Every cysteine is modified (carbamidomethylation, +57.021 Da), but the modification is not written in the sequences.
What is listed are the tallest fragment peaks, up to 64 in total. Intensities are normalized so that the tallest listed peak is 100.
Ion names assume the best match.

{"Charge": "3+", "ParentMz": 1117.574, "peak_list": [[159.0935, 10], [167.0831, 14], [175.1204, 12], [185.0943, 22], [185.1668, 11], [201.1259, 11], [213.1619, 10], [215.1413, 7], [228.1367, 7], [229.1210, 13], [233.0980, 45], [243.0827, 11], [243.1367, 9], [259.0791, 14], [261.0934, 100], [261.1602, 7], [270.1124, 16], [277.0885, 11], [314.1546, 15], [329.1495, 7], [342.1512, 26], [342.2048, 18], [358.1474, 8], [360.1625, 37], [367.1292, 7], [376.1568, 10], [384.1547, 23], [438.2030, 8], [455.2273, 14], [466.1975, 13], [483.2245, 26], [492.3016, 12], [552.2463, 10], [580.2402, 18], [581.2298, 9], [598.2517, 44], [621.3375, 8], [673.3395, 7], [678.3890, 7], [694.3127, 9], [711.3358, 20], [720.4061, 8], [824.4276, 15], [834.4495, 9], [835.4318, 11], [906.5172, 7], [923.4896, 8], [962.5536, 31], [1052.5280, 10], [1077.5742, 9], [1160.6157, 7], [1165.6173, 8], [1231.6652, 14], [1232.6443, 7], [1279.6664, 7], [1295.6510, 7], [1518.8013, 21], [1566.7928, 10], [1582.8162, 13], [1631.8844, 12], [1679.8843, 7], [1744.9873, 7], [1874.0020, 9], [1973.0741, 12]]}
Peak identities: no ion series assigned
Shortlist: unknown
Observed mass: 3349.700 Da

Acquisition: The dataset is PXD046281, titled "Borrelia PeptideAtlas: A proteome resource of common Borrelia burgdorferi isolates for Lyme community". The sample analysed here came from Borreliella burgdorferi. Experimental condition: strain: B31; time: stationary phase; method: Q Exactive.